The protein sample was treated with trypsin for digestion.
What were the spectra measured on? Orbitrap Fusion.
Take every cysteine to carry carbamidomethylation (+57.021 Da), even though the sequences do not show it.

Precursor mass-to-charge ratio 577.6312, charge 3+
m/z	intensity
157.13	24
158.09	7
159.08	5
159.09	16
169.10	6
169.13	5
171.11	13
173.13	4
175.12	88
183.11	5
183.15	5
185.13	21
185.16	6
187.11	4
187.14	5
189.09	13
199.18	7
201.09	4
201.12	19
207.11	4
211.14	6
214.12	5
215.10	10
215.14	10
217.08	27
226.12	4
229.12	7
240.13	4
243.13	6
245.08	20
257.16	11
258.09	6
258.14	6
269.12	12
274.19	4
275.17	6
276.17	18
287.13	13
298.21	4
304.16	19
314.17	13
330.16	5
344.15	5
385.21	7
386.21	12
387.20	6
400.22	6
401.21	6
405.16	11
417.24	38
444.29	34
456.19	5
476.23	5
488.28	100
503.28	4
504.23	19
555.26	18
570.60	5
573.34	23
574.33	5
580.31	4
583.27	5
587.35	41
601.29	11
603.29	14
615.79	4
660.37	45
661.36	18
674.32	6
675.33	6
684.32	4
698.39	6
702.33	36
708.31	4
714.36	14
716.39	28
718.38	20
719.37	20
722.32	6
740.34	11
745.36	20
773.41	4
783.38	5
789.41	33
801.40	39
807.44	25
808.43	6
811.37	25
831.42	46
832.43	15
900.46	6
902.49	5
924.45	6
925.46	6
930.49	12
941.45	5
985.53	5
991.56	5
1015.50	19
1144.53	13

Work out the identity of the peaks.
y1 +R at 175.12, y2 +E at 304.16, y3 +I at 417.24, y4 +A at 488.28, y5 +V at 587.35, y6 +E at 716.39, y7 +D at 831.42, y8 +V at 930.49, b5 at 555.26, b6 +F at 702.33, b7 +V at 801.40, b8 +V at 900.46, b9 +D at 1015.50, b10 +E at 1144.53, y1-NH3 at 158.09, y2-NH3 at 287.13, y3-NH3 at 400.22, y6-H2O at 698.39, y10-NH3^2 at 580.31, b6-H2O at 684.32, b7-H2O at 783.38, a2 at 169.13, int(VVD) at 314.17, int(VDE) at 344.15, int(PCF) at 405.16

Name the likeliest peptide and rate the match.
VPTPCFVVDEVAIER
Estimated confidence: high
Further peaks fit a co-eluting peptide: TEWHSVAIFSEGLVR (3+, m/z 577.63): y2 at 274.19, y4 at 444.29, y5 at 573.34, y6 at 660.37, b6 at 740.34, y7 at 807.44, y9 at 991.56